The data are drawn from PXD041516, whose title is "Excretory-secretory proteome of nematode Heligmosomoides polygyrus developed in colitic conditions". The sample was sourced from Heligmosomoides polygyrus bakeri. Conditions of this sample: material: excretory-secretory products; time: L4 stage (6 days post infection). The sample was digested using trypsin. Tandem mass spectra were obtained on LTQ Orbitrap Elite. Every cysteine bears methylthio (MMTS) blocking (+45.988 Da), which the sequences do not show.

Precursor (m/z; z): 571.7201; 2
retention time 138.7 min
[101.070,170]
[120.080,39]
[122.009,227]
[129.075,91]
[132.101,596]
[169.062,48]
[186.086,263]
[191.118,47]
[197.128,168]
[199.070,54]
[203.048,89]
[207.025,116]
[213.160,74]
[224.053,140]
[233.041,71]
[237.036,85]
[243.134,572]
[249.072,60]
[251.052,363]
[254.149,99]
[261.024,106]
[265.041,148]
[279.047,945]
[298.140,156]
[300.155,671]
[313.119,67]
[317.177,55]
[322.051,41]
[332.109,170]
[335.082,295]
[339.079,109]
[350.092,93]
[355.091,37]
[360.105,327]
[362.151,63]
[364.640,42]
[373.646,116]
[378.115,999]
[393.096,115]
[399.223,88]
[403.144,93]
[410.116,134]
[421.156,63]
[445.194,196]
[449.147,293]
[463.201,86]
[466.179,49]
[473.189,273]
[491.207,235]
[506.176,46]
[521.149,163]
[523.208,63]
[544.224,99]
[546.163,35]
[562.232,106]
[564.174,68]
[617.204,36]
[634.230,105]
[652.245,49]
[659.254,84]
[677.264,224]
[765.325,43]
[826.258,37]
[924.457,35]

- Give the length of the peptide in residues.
  Number of residues: 10.

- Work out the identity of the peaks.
  y1	132.101
y3	317.177
y4	466.179
y6	652.245
y7	765.325
b2	279.047
b3	378.115
b5	562.232
b6	677.264
b7	826.258
y2-NH3	243.134
y3-NH3	300.155
y4-NH3	449.147
y5-NH3	564.174
y6-H2O	634.230
b3-H2O	360.105
b4-H2O	473.189
b5-H2O	544.224
b6-H2O	659.254
a2	251.052
int GQ	186.086
int CG	207.025
int VI	213.160
int CV	249.072
int DCG	322.051
int CGQ	335.082
int VIAD	399.223
Imm-Q	101.070

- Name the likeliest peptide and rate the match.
  ECVIADCGQL (near certain, 99%)

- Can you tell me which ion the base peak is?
  For m/z 378.115, the assignment is b3: the first 3 residues (ECV), charge 1+.